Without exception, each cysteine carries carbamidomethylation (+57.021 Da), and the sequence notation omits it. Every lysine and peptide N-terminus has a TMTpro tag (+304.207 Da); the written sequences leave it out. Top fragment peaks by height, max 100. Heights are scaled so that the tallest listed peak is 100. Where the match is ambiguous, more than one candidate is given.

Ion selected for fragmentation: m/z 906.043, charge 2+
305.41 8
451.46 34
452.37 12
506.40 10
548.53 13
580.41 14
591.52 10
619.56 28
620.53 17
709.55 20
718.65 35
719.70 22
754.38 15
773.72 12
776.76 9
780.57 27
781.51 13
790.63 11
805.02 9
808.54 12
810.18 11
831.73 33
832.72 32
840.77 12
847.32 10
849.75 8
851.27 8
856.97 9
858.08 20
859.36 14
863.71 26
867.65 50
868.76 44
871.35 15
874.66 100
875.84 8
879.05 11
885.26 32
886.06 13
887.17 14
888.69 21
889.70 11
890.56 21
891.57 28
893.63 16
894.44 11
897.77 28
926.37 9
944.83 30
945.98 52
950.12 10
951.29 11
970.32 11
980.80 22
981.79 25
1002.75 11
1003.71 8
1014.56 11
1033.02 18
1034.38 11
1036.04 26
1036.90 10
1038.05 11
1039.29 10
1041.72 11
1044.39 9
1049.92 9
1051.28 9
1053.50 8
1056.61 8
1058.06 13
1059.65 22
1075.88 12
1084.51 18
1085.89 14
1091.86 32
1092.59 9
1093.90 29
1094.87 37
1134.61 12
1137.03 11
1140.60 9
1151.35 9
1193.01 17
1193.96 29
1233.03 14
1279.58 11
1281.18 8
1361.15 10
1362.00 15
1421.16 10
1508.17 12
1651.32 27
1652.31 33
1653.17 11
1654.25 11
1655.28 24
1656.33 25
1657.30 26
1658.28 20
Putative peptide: SNIVLLSAEEK
P(correct): 99%
Close rivals: none
Molecular formula: C68[13C]14H141N15[15N]4O25; Calculated mass: 1810.0697 Da; Source protein: B-lymphocyte antigen CD20 (MS4A1, P11836); Residues: 225-235; Species: Homo sapiens; Precursor neutral mass: 1810.071 Da
Explained peaks:
mz,ion
451.46,y1
452.37,y1 isotope
506.40,b2
580.41,y2
591.52,a3
619.56,b3
709.55,y3
718.65,b4
780.57,y4
781.51,y4 isotope
831.73,b5
867.65,y5
944.83,b6
980.80,y6
1093.90,y7
1193.01,y8

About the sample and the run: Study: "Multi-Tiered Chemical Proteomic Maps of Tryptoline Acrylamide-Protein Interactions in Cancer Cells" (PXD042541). The sample is from Homo sapiens. Sample details: strain: Ramos; material: cells. Digest: trypsin. The method of fragmentation was CID. MS2 resolution: low (0.5 m/z tolerance).